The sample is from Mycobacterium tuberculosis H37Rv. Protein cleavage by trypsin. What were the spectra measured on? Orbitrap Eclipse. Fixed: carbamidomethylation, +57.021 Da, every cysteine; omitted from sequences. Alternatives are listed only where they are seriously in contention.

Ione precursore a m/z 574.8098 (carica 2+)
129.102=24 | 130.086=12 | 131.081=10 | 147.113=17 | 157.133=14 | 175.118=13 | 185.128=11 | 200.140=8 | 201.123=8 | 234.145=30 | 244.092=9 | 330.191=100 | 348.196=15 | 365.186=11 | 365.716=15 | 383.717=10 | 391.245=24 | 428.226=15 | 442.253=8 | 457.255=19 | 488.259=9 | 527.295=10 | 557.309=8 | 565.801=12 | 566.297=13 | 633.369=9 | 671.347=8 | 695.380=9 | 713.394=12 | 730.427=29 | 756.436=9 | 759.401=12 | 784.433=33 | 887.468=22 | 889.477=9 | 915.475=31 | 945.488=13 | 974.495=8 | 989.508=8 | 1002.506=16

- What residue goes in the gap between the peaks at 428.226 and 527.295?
  Here the gap is 99.069, a match for valine (V) with its residue mass of 99.068.

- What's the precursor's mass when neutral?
  1147.605 Da, obtained as 2 × (m/z − 1.00728).

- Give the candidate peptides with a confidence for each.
    RGVDVVSAMSK: 99%

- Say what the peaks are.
  129.102 (y1-H2O); 130.086 (y1-NH3); 147.113 (y1); 234.145 (y2); 348.196 (b7-H2O 2+); 365.186 (y3); 383.717 (b8-H2O 2+); 428.226 (b4); 527.295 (b5); 565.801 (p-H2O 2+); 566.297 (p-NH3 2+); 695.380 (b7-H2O); 713.394 (b7); 756.436 (a8); 784.433 (b8); 915.475 (b9); 974.495 (y10-H2O); 1002.506 (b10)

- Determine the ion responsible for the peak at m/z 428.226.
  Assignment for m/z 428.226: b4, i.e. the first 4 residues (RGVD), charge 1+.

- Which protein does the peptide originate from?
  Conserved protein (Rv3210c, O05856), residues 80 to 90.